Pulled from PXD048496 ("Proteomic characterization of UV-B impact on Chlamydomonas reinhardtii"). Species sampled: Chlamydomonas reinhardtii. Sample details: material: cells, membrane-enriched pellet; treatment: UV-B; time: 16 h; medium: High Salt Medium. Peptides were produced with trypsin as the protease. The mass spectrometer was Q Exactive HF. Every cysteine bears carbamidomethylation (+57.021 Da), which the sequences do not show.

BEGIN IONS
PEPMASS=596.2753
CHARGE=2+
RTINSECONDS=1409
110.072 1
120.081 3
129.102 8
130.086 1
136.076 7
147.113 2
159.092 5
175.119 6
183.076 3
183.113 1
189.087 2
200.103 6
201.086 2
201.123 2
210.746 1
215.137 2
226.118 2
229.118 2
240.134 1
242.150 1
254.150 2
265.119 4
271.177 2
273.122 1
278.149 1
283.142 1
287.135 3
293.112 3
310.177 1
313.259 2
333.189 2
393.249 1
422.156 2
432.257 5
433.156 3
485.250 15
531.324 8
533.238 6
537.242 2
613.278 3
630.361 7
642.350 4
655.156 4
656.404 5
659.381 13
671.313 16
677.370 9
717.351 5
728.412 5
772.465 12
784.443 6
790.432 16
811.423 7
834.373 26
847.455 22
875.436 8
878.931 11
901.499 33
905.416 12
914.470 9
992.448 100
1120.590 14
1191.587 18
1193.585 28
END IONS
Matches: {"AQSAYADFYR": "99%"}
Formula: C54H74N14O17; Monoisotopic mass: 1190.5356 Da; Precursor error: +0.3 ppm; Bonds covered: 6 of 9; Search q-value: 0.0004; Protein: Uncharacterized protein (CHLRE_17g734516v5, A8IW48); Measured neutral mass: 1190.536 Da; Residues the ladder does not order: A1-Q2, A6-D7, F8-Y9
Annotated peaks:
120.081	imm(F)
136.076	imm(Y)
175.119	y1
183.076	b2-17
200.103	b2
287.135	b3
485.250	y3
671.313	y5
834.373	y6
905.416	y7
992.448	y8